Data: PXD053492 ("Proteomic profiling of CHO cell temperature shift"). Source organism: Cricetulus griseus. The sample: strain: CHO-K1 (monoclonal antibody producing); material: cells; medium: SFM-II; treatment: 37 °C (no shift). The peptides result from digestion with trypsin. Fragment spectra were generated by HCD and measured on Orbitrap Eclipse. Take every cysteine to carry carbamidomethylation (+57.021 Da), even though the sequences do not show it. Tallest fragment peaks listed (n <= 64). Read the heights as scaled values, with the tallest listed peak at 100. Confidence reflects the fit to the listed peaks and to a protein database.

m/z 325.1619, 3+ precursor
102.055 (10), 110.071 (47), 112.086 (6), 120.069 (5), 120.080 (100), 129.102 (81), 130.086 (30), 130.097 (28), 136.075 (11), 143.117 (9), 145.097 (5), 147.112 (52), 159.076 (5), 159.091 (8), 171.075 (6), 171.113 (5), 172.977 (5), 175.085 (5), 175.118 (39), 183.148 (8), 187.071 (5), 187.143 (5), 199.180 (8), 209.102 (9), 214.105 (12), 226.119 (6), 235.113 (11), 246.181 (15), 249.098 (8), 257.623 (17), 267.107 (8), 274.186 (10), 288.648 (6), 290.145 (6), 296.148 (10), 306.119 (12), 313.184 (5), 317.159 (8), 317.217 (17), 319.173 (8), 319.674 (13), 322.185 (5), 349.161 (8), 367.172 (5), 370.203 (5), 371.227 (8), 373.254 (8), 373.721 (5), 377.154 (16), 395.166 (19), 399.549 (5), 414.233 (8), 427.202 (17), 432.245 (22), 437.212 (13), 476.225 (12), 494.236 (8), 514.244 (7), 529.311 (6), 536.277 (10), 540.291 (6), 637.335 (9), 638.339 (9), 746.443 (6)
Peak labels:
147.112,y1 +K
246.181,y2 +V
317.217,y3 +A
432.245,y4 +D
267.107,b2 +EH
395.166,b4 +GA
129.102,y1-H2O
130.086,y1-NH3
414.233,y4-H2O
249.098,b2-H2O
306.119,b3-H2O
377.154,b4-H2O
102.055,a1
367.172,a4
143.117,int(AV-CO)
159.076,int(DA-CO)
171.113,int(AV)
187.071,int(DA)
110.071,Imm-H
120.080,Imm-F
Match: EHGAFDAVK
Confidence: 0.99
Elemental formula: C43H64N12O14; Calculated monoisotopic mass: 972.4665 Da; Intensity explained: 54%; Order not shown by the fragments: E1-H2, G3-A4